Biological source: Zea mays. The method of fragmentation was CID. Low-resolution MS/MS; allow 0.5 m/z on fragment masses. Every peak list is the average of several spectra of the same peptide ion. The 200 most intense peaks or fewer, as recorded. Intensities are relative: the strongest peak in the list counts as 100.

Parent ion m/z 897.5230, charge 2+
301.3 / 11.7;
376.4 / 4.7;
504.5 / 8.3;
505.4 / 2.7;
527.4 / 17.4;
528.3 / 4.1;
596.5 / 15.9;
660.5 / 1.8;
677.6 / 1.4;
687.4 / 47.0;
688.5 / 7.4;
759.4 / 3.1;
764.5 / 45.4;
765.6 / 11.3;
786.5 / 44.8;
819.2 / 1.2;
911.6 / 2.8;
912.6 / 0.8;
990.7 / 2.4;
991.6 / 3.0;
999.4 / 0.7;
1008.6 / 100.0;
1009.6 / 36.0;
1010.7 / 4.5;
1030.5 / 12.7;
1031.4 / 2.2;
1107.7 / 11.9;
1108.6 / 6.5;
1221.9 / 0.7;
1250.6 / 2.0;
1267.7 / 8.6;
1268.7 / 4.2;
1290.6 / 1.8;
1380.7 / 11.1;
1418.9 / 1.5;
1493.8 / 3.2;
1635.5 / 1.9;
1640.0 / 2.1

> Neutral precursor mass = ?
The value is 1793.031 Da, the product of (m/z − 1.00728) and 2.

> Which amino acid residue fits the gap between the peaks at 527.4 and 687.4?
Observed 160.0, residue mass 160.0, matched to cysteine (C) with carbamidomethylation.

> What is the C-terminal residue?
Lysine, K.

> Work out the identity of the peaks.
301.3 is b1, 376.4 is y1, 504.5 is y2, 505.4 is y2 isotope, 527.4 is b3, 528.3 is b3 isotope, 687.4 is b4, 688.5 is b4 isotope, 764.5 is y4, 765.6 is y4 isotope, 786.5 is b5, 911.6 is y5, 912.6 is y5 isotope, 990.7 is y6-H2O, 991.6 is y6-NH3, 1008.6 is y6, 1009.6 is y6 isotope, 1030.5 is b7, 1031.4 is b7 isotope, 1107.7 is y7, 1108.6 is y7 isotope, 1250.6 is y8-NH3, 1267.7 is y8, 1268.7 is y8 isotope, 1380.7 is y9, 1418.9 is b10, 1493.8 is y10

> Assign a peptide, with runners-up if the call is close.
[+229.1629]-AILC[+57.0215]VPFPYQK[+229.1629]
Probability: 99%
Other candidates: none close

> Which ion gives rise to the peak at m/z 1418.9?
That's b10 at m/z 1418.9, in other words the first 10 residues (AILCVPFPYQ), charge 1+.

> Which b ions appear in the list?
b1, b3, b4, b5, b7 and b10.

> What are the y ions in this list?
y1, y2, y4, y5, y6, y7, y8, y9 and y10.